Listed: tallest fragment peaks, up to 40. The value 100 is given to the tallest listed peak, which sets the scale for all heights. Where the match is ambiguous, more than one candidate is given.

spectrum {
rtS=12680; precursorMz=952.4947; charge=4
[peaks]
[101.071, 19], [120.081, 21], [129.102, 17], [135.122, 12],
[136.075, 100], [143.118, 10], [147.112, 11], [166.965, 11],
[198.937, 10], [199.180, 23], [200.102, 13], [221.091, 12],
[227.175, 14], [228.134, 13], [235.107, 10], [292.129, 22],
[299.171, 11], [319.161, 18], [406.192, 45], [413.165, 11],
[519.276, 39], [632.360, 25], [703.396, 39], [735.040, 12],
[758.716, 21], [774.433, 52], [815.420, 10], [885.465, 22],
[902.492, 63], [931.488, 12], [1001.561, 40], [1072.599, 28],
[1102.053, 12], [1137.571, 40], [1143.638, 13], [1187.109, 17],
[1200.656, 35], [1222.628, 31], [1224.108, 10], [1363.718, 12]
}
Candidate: LLQDFFNGKELNKSINPDEAVAYGAAVQAAILSGDK (prob. 0.99)
Calculated monoisotopic mass: 3805.9527 Da
Annotated peaks: 136.08 -> imm. Y | 902.49 -> y9 | 774.43 -> y8 | 406.19 -> y4 | 1137.57 -> b20^2+ | 1001.56 -> y10 | 703.40 -> y7 | 519.28 -> y5 | 1200.66 -> y13 | 1222.63 -> b22^2+ | 1072.60 -> y11 | 632.36 -> y6 | 199.18 -> a2 | 292.13 -> AYG internal | 885.47 -> y9-NH3 | 120.08 -> imm. F | 758.72 -> b20^3+ | 101.07 -> imm. Q | 319.16 -> y3 | 129.10 -> y1-H2O | 1187.11 -> b21^2+ | 227.18 -> b2 | 228.13 -> LN internal | 200.10 -> QA internal | 1143.64 -> y12 | 1363.72 -> y14 | 221.09 -> YG internal | 931.49 -> b16^2+ | 1102.05 -> b19^2+ | 735.04 -> b19^3+ | 413.17 -> PDEA internal | 147.11 -> y1 | 299.17 -> AVQ internal | 235.11 -> AY internal | 815.42 -> b22^3+

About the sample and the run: The analysed material came from Homo sapiens. The proteins underwent trypsin digestion. Acquired with HCD fragmentation.